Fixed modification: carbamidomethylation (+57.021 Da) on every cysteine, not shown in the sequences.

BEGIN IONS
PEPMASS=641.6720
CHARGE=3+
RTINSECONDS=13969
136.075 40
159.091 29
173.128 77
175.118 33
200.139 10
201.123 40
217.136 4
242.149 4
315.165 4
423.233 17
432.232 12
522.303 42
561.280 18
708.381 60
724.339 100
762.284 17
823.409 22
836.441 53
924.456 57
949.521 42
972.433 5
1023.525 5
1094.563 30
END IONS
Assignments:
y1	175.118
y3	432.232
y4	561.280
y5	724.339
y6	823.409
y7	924.456
y8	1023.525
y9	1094.563
b2	201.123
b3	315.165
a2	173.128
Imm-Y	136.075
Imm-W	159.091
Sequences that fit:
1) SLNLSNTVAVTVYEAWR	almost certain
PTMs: none; Molecular formula: C86H135N23O27; Calculated mass: 1921.9898 Da; Explained intensity: 65%; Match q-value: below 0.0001; Protein match: tRNA (cytidine(34)-2'-O)-methyltransferase (trmL, Q88CX8); Order not shown by the fragments: S1-L2, L4-V8, A15-W16

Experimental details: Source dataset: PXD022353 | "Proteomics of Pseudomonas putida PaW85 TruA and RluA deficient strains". The sample was prepared from Pseudomonas putida KT2440. Sample details: strain: PaW85 (KT2440 isogenic); material: whole cells; genotype: rluA deletion; medium: M9 glucose + casamino acids; time: mid-log phase. Proteolysis: trypsin. Mass spectrometer: LTQ Orbitrap XL.